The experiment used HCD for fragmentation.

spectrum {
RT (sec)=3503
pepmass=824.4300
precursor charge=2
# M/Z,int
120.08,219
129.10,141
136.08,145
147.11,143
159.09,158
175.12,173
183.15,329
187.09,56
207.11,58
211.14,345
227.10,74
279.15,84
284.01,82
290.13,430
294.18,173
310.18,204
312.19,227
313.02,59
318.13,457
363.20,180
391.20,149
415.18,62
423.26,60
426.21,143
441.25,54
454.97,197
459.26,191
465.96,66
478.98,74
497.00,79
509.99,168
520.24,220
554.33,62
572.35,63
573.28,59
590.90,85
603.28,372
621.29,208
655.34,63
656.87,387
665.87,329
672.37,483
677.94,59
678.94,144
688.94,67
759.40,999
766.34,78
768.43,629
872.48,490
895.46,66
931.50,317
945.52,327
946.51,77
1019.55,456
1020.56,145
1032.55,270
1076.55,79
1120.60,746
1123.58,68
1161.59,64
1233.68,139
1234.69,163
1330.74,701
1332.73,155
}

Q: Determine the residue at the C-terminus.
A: The residue is arginine (R).

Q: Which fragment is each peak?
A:
* 175.12 = y1
* 672.37 = y6
* 759.40 = y7
* 872.48 = y8
* 1019.55 = y9
* 1120.60 = y10
* 1233.68 = y11
* 1330.74 = y12
* 665.87 = y12 2+
* 318.13 = b2
* 415.18 = b3
* 655.34 = y6-NH3
* 656.87 = y12-H2O 2+
* 290.13 = a2
* 183.15 = PL-CO internal
* 211.14 = PL internal
* 294.18 = PLT-H2O internal
* 312.19 = PLT internal
* 459.26 = PLTF internal
* 572.35 = PLTFL internal
* 120.08 = imm F
* 159.09 = imm W
* 1234.69 = y11 13C

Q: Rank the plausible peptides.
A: {"MWPLTFLSPSELAR": "99%"}

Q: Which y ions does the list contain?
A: y1, y6, y7, y8, y9, y10, y11 and y12.

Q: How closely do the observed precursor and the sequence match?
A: From the calculated m/z, 824.4318, an error of -2.2 ppm follows.